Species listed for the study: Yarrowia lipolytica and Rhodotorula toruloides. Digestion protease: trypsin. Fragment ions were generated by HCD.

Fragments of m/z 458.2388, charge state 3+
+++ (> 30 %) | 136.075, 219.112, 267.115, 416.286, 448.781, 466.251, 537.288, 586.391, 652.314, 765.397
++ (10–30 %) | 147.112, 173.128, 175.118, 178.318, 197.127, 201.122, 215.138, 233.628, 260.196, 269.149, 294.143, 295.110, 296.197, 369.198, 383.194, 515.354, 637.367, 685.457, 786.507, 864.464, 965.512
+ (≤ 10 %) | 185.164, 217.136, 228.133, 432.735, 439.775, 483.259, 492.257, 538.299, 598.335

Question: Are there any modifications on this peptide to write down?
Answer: No, none to report.

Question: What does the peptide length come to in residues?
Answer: Peptide length = 12 residues.

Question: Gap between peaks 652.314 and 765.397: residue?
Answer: Here the gap is 113.083, a match for leucine or isoleucine (L/I) with its residue mass of 113.084.

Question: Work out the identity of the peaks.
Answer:
175.118 → y1 +R
369.198 → y3 +GH
466.251 → y4 +P
233.628 → y4++
537.288 → y5 +A
269.149 → y5++
652.314 → y6 +D
765.397 → y7 +I
864.464 → y8 +V
432.735 → y8++
965.512 → y9 +T
483.259 → y9++
295.110 → b2 +YM
267.115 → a2
173.128 → internal TV-CO
197.127 → internal IT-H2O
201.122 → internal TV
215.138 → internal IT
136.075 → imm. Y

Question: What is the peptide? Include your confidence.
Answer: YMITVIDAPGHR
Match confidence: confident

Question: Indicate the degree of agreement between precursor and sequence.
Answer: We calculate m/z 458.2396, so the error is -1.7 ppm.